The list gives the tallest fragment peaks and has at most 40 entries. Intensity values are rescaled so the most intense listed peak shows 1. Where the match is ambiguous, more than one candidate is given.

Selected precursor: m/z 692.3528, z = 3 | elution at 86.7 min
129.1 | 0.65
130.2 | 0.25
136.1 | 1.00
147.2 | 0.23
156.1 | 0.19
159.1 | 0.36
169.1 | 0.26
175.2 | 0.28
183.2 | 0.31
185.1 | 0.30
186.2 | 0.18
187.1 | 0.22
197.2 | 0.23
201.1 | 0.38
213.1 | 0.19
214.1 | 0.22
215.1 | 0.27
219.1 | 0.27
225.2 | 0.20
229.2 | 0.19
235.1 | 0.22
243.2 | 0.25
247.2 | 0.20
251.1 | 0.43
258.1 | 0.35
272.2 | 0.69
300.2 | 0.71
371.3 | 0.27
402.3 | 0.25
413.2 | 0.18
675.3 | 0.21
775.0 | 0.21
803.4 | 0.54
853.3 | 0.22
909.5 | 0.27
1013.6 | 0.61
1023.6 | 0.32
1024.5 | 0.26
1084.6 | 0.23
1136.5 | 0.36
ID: GAELGVGEILLNSMDRDGTK, probability 90%
PTMs: none
Chemical formula: C86H147N25O32S
Mass error: +0.0 ppm
Matched intensity: 26%
Bonds covered: 7 of 19
From protein: Imidazole glycerol phosphate synthase subunit HisF (hisF, A0QX87)
Location: 172-191
Taxon: Mycolicibacterium smegmatis
Precursor neutral mass: 2074.037 Da
Peak identities: 129.1 b2; 147.2 y1; 258.1 b3; 371.3 b4; 402.3 y4-H2O; 775.0 y14^2; 853.3 y16^2; 909.5 y8 or y17^2; 1023.6 y9; 1024.5 y9+i; 1136.5 y10

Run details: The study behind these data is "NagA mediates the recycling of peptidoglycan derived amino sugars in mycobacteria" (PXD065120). Sample organism: Mycolicibacterium smegmatis. The protein sample was treated with trypsin for digestion. Mass spectrometer used: Orbitrap Fusion. Fragment masses are of low resolution, good to about 0.5 m/z.